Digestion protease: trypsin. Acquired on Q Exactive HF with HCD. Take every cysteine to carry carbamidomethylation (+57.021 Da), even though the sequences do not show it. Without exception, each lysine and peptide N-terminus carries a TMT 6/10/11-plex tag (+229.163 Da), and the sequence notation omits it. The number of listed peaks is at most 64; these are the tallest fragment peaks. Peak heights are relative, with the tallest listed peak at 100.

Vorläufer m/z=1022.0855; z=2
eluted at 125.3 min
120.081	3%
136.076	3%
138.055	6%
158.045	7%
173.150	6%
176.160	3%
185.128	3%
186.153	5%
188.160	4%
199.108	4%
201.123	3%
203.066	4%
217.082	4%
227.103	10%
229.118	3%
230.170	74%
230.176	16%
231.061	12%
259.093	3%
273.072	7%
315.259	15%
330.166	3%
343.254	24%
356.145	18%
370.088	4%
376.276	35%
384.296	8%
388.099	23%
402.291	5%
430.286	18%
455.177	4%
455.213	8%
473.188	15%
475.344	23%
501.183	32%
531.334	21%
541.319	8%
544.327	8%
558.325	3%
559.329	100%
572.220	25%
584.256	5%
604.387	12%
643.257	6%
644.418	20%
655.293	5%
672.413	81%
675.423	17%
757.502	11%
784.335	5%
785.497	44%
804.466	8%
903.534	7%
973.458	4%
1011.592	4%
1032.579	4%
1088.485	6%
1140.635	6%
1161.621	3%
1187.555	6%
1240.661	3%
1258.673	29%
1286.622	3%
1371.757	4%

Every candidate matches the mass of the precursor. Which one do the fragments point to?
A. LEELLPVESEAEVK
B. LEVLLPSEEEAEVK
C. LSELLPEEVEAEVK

Pick C, LSELLPEEVEAEVK. Match counts for b and y ions: 6 for A, 6 for B and 17 for C.

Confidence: confident, 99%
Peaks accounted for: int(PE-CO) (199.11) | int(EV-CO) (201.12) | int(SE) (217.08) | int(PE) (227.10) | int(EV) (229.12) | intact tag (230.17) | int(EE) (259.09) | a1 (315.26) | int(SEL) (330.17) | b1 (343.25) | int(PEE) (356.15) | y1 (376.28) | a2 (402.29) | b2 (430.29) | int(PEEV) (455.21) | y2 (475.34) | a3 (531.33) | b3-H2O (541.32) | b3 (559.33) | int(PEEVE) (584.26) | y3 (604.39) | a4 (644.42) | int(PEEVEA) (655.29) | b4 (672.41) | y4 (675.42) | a5 (757.50) | b5 (785.50) | y5 (804.47) | y6 (903.53) | b7 (1011.59) | y7 (1032.58) | b8 (1140.64) | y8 (1161.62) | y9-H2O (1240.66) | y9 (1258.67) | y10 (1371.76)